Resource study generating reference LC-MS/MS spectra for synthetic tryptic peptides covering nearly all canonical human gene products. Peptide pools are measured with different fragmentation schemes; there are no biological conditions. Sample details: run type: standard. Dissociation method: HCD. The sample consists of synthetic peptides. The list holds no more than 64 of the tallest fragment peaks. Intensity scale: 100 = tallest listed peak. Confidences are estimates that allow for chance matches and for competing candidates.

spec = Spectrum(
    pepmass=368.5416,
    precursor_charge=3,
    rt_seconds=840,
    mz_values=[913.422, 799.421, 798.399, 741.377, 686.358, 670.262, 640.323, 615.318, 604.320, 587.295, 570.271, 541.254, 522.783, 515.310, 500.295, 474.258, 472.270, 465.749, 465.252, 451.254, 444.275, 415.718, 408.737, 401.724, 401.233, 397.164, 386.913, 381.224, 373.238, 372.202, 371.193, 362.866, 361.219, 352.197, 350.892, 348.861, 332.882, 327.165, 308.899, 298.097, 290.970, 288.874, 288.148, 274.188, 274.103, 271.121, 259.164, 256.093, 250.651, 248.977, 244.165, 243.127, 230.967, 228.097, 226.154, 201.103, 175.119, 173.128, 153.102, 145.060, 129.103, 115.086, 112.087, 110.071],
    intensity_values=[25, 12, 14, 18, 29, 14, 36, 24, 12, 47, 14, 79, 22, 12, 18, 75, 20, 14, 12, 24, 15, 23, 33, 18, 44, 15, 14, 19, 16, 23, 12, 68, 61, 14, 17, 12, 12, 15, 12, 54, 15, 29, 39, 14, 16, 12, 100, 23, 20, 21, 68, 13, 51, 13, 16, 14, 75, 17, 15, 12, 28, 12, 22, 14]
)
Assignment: RMLADRSVR
Confidence in the match: 0.99
Modified residues: none
Molecular formula: C44H82N18O13S
Theoretical neutral mass: 1102.6029 Da
Precursor mass error: +0.0 ppm
Neutral mass: 1102.603 Da
Order not shown by the fragments: none
Fragment ions: [(112.09, "Imm-R-NH3"), (175.12, "y1+"), (250.65, "y4-NH3++"), (259.16, "y4++"), (271.12, "b2-NH3+"), (274.19, "y2+"), (288.15, "b2+"), (352.20, "y6++"), (361.22, "y3+"), (362.87, "p-NH3+++"), (372.20, "b6++"), (373.24, "a3+"), (401.23, "b3+"), (408.74, "y7++"), (415.72, "b7++"), (444.28, "a4+"), (465.25, "b8++"), (465.75, "y8-NH3++"), (472.27, "b4+"), (474.26, "y8++"), (500.30, "y4-NH3+"), (570.27, "b5-NH3+"), (587.30, "b5+"), (615.32, "y5-NH3+"), (686.36, "y6-NH3+")]